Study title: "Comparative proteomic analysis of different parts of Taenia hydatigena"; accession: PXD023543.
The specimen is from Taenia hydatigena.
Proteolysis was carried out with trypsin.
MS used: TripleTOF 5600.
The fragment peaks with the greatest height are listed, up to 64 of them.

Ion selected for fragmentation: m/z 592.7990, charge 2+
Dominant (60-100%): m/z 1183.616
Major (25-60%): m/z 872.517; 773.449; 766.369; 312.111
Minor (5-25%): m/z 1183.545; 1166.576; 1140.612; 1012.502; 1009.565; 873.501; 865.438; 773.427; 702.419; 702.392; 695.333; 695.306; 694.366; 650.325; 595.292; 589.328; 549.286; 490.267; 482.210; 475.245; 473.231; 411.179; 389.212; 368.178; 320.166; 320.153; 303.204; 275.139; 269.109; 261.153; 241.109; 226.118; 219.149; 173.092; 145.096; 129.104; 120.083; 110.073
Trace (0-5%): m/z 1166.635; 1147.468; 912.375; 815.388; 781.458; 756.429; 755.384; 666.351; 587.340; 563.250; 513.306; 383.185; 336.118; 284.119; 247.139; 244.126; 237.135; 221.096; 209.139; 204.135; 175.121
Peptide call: TAFVAGYGDVGK
Assignment confidence: very strong, 99%
Molecular formula: C54H81N13O17 | Precursor mass error: -3.3 ppm | Matched intensity: 21% | Bonds covered: 7 of 11 | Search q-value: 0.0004 | Precursor neutral mass: 1183.583 Da | Residues whose order the peaks leave open: T1-A2, G6-Y7, G8-D9, G11-K12
Peak assignments: 204.135 -> y2, 303.204 -> y3, 475.245 -> y5, 695.333 -> y7, 766.369 -> y8, 865.438 -> y9, 1012.502 -> y10, 173.092 -> b2, 320.166 -> b3, 490.267 -> b5, 145.096 -> a2, 336.118 -> int YGD, 120.083 -> imm(F)